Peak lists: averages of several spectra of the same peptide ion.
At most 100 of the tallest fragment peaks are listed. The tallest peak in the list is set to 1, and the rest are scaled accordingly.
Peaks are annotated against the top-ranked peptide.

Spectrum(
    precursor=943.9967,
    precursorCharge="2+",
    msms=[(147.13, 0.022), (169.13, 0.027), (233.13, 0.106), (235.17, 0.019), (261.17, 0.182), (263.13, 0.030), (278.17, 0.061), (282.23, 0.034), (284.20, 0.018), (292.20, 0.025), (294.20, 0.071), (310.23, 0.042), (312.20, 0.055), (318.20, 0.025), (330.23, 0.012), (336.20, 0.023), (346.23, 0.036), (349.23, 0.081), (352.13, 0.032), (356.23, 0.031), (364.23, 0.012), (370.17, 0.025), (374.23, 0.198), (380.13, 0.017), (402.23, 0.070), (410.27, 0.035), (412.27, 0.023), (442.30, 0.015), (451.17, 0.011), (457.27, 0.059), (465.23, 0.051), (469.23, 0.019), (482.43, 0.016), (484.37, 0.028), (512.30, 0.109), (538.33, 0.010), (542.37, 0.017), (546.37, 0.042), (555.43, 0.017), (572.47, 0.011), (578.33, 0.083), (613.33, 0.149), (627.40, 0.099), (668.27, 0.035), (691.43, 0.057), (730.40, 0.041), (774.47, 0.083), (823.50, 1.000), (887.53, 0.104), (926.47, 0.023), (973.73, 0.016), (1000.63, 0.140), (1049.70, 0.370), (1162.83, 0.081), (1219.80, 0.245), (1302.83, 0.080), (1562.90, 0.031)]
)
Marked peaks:
- y1, 147.13
- a2, 233.13
- b2, 261.17
- y2, 278.17
- a3, 346.23
- y3, 349.23
- b3-H2O, 356.23
- b3, 374.23
- y4, 512.30
- y5, 613.33
- b5, 668.27
- y7, 823.50
- y9, 1049.70
- y10, 1162.83
- y11, 1219.80
First choice: M[Oxidation]LLM[Oxidation]M[Oxidation]GLLLPLTYAMK [confident]
PTMs: oxidation on M1, oxidation on M4 and oxidation on M5
Chemical formula: C85H147N17O22S4
Matched intensity: 62%
Order not shown by the fragments: M1-L2, P10-L11

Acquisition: Taxon: Rattus norvegicus. Which fragmentation method? CID. Fragments were measured at unit resolution, so match them within 0.5 m/z.